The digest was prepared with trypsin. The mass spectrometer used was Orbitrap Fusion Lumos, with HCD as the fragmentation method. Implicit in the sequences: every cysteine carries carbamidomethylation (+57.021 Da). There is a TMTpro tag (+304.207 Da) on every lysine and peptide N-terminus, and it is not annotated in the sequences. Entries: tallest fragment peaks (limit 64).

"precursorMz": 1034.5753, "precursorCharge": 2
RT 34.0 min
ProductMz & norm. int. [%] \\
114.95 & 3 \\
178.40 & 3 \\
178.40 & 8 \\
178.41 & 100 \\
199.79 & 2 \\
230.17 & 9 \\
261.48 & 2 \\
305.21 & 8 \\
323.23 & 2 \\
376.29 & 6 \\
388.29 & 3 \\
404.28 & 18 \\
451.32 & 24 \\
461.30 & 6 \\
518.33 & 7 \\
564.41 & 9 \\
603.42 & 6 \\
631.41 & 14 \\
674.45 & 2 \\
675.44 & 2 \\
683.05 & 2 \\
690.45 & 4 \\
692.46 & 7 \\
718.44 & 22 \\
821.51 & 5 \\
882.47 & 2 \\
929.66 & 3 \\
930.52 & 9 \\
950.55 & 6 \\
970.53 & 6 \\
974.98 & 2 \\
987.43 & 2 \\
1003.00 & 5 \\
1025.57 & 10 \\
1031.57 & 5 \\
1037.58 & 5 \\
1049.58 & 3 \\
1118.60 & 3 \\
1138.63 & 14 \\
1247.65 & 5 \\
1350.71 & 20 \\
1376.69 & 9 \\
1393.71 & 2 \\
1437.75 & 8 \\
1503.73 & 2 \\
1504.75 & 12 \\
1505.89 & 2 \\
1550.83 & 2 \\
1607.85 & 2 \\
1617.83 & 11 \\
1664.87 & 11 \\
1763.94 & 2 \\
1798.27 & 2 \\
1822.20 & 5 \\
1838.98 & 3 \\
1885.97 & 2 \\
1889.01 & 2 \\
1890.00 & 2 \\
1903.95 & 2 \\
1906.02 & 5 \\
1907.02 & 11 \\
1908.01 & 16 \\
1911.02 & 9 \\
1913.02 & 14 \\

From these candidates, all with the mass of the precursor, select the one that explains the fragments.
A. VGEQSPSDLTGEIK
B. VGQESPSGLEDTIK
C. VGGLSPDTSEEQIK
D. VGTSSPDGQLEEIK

VGGLSPDTSEEQIK, labeled C. A count of matched b and y ions gives 8 for A, 8 for B, 24 for C and 8 for D.

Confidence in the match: 99%
Peak identities: cleaved tag (305.21) | a1 (376.29) | b1 (404.28) | y1 (451.32) | b2 (461.30) | b3 (518.33) | y2 (564.41) | a4 (603.42) | b4 (631.41) | y3-H2O (674.45) | y3-NH3 (675.44) | a5 (690.45) | y3 (692.46) | b5 (718.44) | y4 (821.51) | b7 (930.52) | y5 (950.55) | p-H2O++ (1025.57) | b8 (1031.57) | y6 (1037.58) | b9 (1118.60) | y7 (1138.63) | b10 (1247.65) | y9 (1350.71) | b11 (1376.69) | y10 (1437.75) | b12 (1504.75) | y11 (1550.83) | y12 (1607.85) | b13 (1617.83) | y13 (1664.87)